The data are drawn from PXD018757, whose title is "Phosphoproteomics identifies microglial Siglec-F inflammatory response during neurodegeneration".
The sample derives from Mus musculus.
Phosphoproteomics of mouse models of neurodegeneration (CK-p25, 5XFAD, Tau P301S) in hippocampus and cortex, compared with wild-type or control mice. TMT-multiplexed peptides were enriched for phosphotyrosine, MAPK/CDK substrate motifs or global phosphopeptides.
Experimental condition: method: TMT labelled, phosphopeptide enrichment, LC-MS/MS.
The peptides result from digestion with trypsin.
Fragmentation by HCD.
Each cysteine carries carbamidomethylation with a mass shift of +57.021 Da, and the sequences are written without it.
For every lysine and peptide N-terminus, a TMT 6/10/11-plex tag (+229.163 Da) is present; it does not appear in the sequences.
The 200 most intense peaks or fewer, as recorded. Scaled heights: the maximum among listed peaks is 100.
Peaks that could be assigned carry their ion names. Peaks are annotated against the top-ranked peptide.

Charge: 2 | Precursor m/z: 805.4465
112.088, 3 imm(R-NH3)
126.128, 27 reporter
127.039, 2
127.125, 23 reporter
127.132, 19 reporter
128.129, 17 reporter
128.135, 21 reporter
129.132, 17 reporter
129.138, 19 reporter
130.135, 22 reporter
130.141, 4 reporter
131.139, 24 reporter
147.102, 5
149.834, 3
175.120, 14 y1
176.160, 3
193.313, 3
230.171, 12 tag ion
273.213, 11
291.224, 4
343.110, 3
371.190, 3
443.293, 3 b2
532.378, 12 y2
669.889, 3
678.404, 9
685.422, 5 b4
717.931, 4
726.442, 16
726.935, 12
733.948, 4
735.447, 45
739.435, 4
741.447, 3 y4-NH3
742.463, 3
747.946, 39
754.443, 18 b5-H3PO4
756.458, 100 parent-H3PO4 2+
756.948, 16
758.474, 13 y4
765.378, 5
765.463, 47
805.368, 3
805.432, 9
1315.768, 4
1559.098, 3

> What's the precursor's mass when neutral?
Subtract 1.00728 from the m/z and multiply the result by 2: 1608.878 Da.

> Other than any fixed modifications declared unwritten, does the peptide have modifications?
Yes, record phosphorylation on S5.

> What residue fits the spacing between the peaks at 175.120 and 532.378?
The spacing of 357.258 matches lysine (K) with a TMT 6/10/11-plex tag, whose residue mass is 357.258.

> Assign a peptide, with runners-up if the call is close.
{"GRIES(ph)PEKR": "very strong"}

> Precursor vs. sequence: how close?
The calculated m/z is 805.4450, so the error is +1.9 ppm.

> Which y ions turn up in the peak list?
y1, y2 and y4.